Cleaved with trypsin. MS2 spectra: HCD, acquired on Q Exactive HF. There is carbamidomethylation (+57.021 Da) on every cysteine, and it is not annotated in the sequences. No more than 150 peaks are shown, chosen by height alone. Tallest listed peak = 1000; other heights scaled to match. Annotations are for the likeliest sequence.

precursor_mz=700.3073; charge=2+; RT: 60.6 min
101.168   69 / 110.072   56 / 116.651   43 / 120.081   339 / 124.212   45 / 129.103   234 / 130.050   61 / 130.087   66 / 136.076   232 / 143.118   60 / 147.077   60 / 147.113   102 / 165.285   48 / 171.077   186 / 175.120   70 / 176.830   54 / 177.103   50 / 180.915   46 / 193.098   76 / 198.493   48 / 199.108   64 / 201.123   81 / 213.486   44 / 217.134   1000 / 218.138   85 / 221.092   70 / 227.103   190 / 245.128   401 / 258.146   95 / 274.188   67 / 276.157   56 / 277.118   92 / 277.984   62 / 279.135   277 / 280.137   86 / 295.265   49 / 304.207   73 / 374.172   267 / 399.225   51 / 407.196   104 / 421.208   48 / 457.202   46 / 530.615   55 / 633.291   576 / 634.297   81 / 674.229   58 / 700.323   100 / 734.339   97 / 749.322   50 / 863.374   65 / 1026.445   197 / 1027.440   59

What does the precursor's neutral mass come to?
Taking the proton mass 1.00728 off the m/z and then multiplying by 2 gives 1398.600 Da.

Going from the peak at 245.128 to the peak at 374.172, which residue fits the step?
The observed gap, 129.044, agrees with the residue mass of glutamate (E), 129.043.

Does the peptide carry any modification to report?
The answer is no.

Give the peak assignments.
mz,ion
147.11,y1 +K
276.16,y2 +E
407.20,y3 +M
633.29,y5 +PE
734.34,y6 +T
863.37,y7 +E
1026.45,y8 +Y
245.13,b2 +PF
374.17,b3 +E
129.10,y1-H2O
130.09,y1-NH3
258.15,y2-H2O
217.13,a2
199.11,internal TP
227.10,internal PE
277.12,internal FE
120.08,imm. F
136.08,imm. Y
218.14,a2 isotope
634.30,y5 isotope
1027.44,y8 isotope

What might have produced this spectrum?
PFEYETPEMEK [high]

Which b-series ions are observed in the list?
b2 and b3.

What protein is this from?
Gamma-interferon-inducible protein 16 (IFI16, Q16666), residues 215 to 225.

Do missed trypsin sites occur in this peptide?
No, none.

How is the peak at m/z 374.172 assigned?
m/z 374.172 = b3; the first 3 residues (PFE), charge 1+.